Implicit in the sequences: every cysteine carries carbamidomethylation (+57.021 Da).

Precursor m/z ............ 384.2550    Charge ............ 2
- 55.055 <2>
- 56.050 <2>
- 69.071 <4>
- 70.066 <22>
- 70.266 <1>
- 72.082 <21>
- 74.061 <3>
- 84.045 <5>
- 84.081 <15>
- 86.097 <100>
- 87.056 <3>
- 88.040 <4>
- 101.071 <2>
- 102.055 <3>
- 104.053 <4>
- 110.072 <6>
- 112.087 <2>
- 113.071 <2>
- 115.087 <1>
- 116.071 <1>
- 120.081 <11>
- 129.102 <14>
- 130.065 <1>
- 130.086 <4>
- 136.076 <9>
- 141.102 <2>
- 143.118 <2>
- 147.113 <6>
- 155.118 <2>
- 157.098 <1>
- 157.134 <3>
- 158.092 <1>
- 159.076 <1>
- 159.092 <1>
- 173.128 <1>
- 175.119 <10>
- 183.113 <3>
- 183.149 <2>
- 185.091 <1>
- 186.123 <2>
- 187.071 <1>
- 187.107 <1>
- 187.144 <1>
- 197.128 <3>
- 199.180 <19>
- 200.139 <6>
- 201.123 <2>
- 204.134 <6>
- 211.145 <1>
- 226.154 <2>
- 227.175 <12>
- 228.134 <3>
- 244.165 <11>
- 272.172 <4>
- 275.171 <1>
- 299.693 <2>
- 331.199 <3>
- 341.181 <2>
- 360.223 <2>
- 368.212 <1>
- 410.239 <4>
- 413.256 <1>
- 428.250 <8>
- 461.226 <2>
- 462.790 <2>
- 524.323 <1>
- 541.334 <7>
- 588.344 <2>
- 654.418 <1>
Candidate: LLIPSPK (prob. 99%)
Modified residues: none
Elemental formula: C37H66N8O9
Calculated mass: 766.4953 Da
Order taken from the database: none
Annotation:
86.097  L/I immonium
70.066  P immonium
199.180  a2
84.081  K-NH3 immonium
129.102  y1-H2O
227.175  b2
244.165  y2
428.250  y4
541.334  y5
147.113  y1
410.239  y4-H2O
130.086  y1-NH3
331.199  y3
226.154  y2-H2O
183.149  internal-IP-CO
157.098  internal-PS-CO
211.145  internal-IP
185.091  internal-PS
654.418  y6

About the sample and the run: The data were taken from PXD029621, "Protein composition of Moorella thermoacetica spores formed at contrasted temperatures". This one is from Moorella thermoacetica ATCC 39073. Sample details: strain: ATCC 39073; material: spores; treatment: sporulation at 55 °C; medium: meat liver agar; extract: total spore protein extract. The proteins had been digested by trypsin. The peptide ions were fragmented by HCD; the mass spectrometer was Exactive Plus.